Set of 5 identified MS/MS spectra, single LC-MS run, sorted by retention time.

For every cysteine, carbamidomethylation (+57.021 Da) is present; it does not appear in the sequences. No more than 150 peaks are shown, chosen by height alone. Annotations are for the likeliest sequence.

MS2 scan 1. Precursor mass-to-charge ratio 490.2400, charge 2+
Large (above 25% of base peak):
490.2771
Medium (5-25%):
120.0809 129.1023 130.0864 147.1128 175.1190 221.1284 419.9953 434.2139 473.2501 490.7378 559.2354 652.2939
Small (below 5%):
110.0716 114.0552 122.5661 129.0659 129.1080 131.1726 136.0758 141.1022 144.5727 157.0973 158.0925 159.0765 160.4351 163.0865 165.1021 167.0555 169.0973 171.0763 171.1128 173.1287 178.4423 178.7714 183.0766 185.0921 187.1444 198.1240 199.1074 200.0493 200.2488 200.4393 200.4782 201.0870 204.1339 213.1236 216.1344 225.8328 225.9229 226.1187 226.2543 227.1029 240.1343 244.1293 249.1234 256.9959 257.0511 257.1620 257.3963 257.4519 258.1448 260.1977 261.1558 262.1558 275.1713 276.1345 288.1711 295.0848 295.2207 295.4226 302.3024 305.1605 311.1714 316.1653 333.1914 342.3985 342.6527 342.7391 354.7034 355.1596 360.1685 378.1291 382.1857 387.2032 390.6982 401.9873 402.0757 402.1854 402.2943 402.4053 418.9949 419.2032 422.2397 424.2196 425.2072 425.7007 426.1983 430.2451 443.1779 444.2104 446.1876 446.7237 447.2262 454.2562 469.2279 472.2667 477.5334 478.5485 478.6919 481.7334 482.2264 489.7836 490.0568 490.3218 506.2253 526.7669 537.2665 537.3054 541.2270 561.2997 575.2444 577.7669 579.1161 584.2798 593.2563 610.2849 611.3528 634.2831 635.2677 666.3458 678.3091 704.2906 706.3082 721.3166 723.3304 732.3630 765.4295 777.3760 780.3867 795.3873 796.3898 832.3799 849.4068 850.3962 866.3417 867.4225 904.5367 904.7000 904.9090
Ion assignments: 129.10: y1-H2O; 130.09: y1-NH3; 136.08: imm Y; 147.11: y1; 157.10: a2; 185.09: b2; 244.13: y2-NH3; 261.16: y2; 424.22: y3; 443.18: b4; 446.72: y7++; 447.23: y7++ isotope; 537.31: y4; 666.35: y5; 777.38: y6-H2O; 795.39: y6; 796.39: y6 isotope
Proposed peptides:
1) SPEEIYNK, 99%

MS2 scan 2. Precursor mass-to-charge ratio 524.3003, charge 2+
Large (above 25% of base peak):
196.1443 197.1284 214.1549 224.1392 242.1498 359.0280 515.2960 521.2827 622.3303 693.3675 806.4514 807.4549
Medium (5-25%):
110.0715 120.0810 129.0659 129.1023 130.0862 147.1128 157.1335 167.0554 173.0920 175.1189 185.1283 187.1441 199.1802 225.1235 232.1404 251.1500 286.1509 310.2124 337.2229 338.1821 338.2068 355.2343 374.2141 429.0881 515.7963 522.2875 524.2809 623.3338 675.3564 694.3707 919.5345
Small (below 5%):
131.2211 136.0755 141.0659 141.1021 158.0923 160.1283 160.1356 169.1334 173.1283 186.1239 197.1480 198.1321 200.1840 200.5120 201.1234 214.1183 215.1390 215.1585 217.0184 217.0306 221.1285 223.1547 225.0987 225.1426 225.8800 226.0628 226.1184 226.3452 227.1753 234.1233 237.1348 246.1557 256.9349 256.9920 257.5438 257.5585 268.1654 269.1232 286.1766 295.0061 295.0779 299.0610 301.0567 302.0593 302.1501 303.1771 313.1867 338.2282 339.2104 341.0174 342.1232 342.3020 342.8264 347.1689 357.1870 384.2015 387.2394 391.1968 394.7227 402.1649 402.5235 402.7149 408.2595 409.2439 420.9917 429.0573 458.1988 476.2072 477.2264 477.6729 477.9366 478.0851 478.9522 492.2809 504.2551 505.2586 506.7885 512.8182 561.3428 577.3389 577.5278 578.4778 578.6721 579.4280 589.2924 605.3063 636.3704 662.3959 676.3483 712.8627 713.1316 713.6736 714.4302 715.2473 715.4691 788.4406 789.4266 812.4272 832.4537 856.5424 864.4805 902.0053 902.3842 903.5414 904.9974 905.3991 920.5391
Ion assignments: 120.08: imm F; 157.13: int. IA-CO; 158.09: y1-NH3; 173.09: int. AT; 175.12: y1; 185.13: int. IA; 199.18: int. LI-CO; 200.18: int. LI-CO isotope; 214.15: a2; 215.16: a2 isotope; 224.14: b2-H2O; 225.12: b2-NH3; 225.14: b2-H2O isotope; 227.18: int. LI; 242.15: b2; 268.17: int. IAT-H2O; 286.15: y2-NH3; 286.18: int. IAT; 303.18: y2; 337.22: b3-H2O; 338.18: y6-H2O++; 338.21: b3-NH3; 338.23: b3-H2O isotope; 339.21: b3-NH3 isotope; 347.17: int. FAQ; 355.23: b3; 357.19: y3-NH3; 374.21: y3; 391.20: int. ATFA; 394.72: y7-H2O++; 408.26: b4-H2O; 409.24: b4-NH3; 504.26: y4-NH3; 515.30: p-H2O++; 515.80: p-H2O++ isotope; 521.28: y4; 522.29: y4 isotope; 605.31: y5-NH3; 622.33: y5; 623.33: y5 isotope; 675.36: y6-H2O; 693.37: y6; 694.37: y6 isotope; 788.44: y7-H2O; 789.43: y7-NH3; 806.45: y7; 807.45: y7 isotope; 919.53: y8; 920.54: y8 isotope
Proposed peptides:
1) QLIATFAQR, 99%

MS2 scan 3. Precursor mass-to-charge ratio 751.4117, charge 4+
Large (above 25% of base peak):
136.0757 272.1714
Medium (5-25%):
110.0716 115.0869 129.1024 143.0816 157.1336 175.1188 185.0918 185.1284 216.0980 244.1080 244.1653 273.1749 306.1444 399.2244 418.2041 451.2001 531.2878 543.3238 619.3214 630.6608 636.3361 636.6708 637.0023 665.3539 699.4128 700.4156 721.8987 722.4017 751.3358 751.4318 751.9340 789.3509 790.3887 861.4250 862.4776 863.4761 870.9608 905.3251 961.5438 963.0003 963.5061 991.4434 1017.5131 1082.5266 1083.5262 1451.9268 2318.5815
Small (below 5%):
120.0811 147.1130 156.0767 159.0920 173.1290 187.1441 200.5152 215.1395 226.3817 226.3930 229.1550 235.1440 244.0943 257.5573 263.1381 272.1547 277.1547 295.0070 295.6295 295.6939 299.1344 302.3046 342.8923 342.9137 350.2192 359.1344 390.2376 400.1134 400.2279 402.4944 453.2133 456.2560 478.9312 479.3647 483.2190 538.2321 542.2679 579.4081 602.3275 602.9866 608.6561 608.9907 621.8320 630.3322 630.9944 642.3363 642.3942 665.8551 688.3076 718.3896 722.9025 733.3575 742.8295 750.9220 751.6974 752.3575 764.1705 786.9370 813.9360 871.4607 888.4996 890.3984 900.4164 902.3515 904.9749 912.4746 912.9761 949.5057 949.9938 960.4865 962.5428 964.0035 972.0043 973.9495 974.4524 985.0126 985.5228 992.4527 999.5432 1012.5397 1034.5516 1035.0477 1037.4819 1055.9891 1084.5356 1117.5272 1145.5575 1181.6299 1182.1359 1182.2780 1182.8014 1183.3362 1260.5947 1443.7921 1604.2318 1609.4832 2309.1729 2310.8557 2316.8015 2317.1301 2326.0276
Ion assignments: 110.07: imm H; 120.08: imm F; 129.10: y1-H2O; 136.08: imm Y; 147.11: y1; 235.14: y3-NH3++; 244.17: y2; 299.13: int. PSN; 350.22: b3; 456.26: int. GVGK(gg); 543.32: y4; 642.39: y5; 665.35: b12++; 665.86: b12++ isotope; 699.41: y6; 700.42: y6 isotope; 721.90: b13++; 722.40: b13++ isotope; 722.90: b13++ 2nd isotope; 813.94: b15++; 862.48: y7; 863.48: y7 isotope; 870.96: b16++; 871.46: b16++ isotope; 912.47: b17-H2O++; 912.98: b17-H2O++ isotope; 961.54: y8; 962.54: y8 isotope; 963.00: b18-H2O++; 963.51: b18-NH3++; 964.00: b18-NH3++ isotope; 972.00: b18++; 1012.54: b19-H2O++
Proposed peptides:
1) VLHFQTPQVHAALPSNTTVVYGVGK(gg)PK, 90%
Probably mixed in: GWDQGVAGMAIGGER, charge 2, m/z 752.35; its peaks: 175.12: y1; 244.11: b2; 359.13: b3; 418.20: y4; 531.29: y5; 602.33: y6; 790.39: y8; 861.43: y9; 960.49: y10; 1017.51: y11; 1260.59: y13

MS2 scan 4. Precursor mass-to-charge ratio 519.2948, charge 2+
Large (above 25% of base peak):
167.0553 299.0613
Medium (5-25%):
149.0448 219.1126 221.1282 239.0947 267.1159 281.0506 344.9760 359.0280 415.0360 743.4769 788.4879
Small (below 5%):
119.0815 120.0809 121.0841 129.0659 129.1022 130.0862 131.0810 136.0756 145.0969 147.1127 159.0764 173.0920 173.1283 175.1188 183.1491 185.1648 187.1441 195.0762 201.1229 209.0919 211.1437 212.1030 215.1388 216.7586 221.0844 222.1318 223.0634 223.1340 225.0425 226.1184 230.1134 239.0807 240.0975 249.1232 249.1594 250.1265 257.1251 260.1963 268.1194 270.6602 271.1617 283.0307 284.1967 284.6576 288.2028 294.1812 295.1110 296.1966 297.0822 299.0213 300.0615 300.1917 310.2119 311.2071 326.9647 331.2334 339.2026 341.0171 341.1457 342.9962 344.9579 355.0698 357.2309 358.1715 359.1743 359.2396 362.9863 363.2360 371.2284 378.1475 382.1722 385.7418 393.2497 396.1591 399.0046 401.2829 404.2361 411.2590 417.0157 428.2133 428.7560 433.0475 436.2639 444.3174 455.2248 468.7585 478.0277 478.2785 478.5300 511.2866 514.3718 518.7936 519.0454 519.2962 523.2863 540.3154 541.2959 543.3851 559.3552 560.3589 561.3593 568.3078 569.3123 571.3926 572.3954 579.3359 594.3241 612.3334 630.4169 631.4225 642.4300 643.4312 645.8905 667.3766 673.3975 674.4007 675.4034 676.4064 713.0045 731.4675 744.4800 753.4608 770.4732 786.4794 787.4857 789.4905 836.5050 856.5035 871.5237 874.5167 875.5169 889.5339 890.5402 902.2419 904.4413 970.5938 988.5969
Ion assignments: 136.08: imm Y; 175.12: y1; 267.12: a2; 268.12: a2 isotope; 288.20: y2; 295.11: b2; 363.24: y7-H2O++; 378.15: b3-H2O; 396.16: b3; 401.28: y3; 428.76: y8-H2O++; 514.37: y4; 519.30: p++; 571.39: y5; 572.40: y5 isotope; 642.43: y6; 643.43: y6 isotope; 743.48: y7; 744.48: y7 isotope; 856.50: y8-H2O; 874.52: y8; 875.52: y8 isotope
Proposed peptides:
1) YMTAGLLLR, 90%
Probably mixed in: TFINSIIAR, charge 2, m/z 517.80; its peaks: 249.12: b2; 359.24: y3; 559.36: y5; 673.40: y6; 786.48: y7

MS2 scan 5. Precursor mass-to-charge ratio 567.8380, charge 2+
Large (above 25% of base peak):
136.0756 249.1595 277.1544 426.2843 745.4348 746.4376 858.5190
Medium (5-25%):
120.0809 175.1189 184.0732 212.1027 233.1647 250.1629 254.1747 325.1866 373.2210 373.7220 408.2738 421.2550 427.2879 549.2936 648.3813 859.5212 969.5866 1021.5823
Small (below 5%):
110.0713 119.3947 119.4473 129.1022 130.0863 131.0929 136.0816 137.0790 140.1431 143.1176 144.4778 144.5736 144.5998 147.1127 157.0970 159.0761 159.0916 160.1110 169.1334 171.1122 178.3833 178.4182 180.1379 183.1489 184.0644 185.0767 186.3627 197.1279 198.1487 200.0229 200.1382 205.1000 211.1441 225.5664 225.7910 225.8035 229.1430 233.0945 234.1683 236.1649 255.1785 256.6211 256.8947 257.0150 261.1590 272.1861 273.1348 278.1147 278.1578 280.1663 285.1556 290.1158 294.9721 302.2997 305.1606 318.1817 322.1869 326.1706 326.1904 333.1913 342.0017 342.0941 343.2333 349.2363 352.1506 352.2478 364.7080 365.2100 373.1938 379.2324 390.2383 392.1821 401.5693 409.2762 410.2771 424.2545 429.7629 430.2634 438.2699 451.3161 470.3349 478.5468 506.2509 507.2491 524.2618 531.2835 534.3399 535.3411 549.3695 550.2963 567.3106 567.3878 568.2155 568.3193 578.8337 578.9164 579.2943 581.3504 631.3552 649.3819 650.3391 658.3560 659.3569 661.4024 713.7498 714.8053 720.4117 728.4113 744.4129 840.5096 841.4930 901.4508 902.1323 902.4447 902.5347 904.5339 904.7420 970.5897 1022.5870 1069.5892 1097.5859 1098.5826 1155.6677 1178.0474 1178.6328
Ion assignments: 120.08: imm F; 136.08: imm Y; 137.08: imm Y isotope; 175.12: y1; 183.15: int. LP-CO; 211.14: int. LP; 212.10: int. PN; 249.16: a2; 250.16: a2 isotope; 277.15: b2; 278.16: b2 isotope; 305.16: y2-NH3; 322.19: y2; 325.19: int. LPN; 326.19: int. LPN isotope; 364.71: y6-NH3++; 365.21: y6-NH3++ isotope; 373.22: y6++; 373.72: y6++ isotope; 390.24: b3; 421.26: y3; 424.25: int. PNIV; 429.76: y7++; 430.26: y7++ isotope; 438.27: int. LPNI; 534.34: y4; 535.34: y4 isotope; 631.36: y5-NH3; 648.38: y5; 649.38: y5 isotope; 728.41: y6-NH3; 745.43: y6; 746.44: y6 isotope; 841.49: y7-NH3; 858.52: y7; 859.52: y7 isotope; 1021.58: y8; 1022.59: y8 isotope
Proposed peptides:
1) IYLPNIVFR, 99%

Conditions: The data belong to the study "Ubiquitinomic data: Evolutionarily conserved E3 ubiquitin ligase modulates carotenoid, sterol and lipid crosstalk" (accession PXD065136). Organism(s): Phaffia rhodozyma. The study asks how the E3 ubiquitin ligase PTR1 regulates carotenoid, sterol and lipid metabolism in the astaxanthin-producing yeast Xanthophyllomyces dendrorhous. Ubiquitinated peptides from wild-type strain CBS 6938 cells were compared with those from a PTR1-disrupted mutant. The peptides come from proteins digested with trypsin. Instrument: Q Exactive HF-X (fragmentation by HCD).